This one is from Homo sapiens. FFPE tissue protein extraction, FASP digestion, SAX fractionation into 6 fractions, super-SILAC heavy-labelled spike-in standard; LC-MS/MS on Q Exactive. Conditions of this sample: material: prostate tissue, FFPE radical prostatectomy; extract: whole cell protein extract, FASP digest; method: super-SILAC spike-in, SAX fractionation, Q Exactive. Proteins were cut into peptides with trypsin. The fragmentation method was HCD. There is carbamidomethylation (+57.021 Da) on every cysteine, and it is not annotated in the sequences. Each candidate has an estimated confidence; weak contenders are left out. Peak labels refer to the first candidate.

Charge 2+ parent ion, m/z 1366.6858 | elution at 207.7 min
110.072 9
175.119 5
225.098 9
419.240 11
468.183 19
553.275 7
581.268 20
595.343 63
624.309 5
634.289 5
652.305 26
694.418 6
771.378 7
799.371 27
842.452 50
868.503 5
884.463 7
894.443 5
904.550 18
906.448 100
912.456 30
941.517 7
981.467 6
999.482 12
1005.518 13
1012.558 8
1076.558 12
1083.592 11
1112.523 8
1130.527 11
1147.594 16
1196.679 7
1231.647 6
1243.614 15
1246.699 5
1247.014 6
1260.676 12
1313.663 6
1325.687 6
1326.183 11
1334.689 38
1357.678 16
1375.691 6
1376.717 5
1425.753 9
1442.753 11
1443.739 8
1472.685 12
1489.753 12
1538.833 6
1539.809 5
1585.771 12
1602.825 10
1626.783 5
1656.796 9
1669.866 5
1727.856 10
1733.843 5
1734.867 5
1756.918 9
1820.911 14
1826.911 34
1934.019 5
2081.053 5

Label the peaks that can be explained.
175.119 (y1 +R) | 419.240 (y3 +PF) | 906.448 (y8) | 1005.518 (y9 +V) | 1076.558 (y10 +A) | 1147.594 (y11 +A) | 1260.676 (y12 +I) | 1375.691 (y13 +D) | 1489.753 (y14 +N) | 1602.825 (y15 +L) | 1820.911 (y17 +SM) | 2081.053 (y19 +FL) | 225.098 (b2 +HS) | 468.183 (b4 +QD) | 581.268 (b5 +L) | 652.305 (b6 +A) | 799.371 (b7 +F) | 912.456 (b8 +L) | 999.482 (b9 +S) | 1130.527 (b10 +M) | 1243.614 (b11 +L) | 1472.685 (b13 +ND) | 1585.771 (b14 +I) | 1656.796 (b15 +A) | 1727.856 (b16 +A) | 1826.911 (b17 +V) | 842.452 (y8-CH4SO) | 941.517 (y9-CH4SO) | 1012.558 (y10-CH4SO) | 1083.592 (y11-CH4SO) | 1196.679 (y12-CH4SO) | 1425.753 (y14-CH4SO) | 1538.833 (y15-CH4SO) | 1669.866 (y16-CH4SO) | 634.289 (b6-H2O) | 894.443 (b8-H2O) | 981.467 (b9-H2O) | 1112.523 (b10-H2O) | 553.275 (a5) | 624.309 (a6) | 771.378 (a7) | 884.463 (a8) | 1334.689 (precursor-CH4SO++) | 110.072 (imm(H))

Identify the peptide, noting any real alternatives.
HSQDLAFLSMLNDIAAVPATAM[+15.9949]PFR
Chance of being right: 99%

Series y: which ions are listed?
y1, y3, y8, y9, y10, y11, y12, y13, y14, y15, y17 and y19.

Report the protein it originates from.
Fatty acid synthase (FASN, P49327), residues 444 to 468.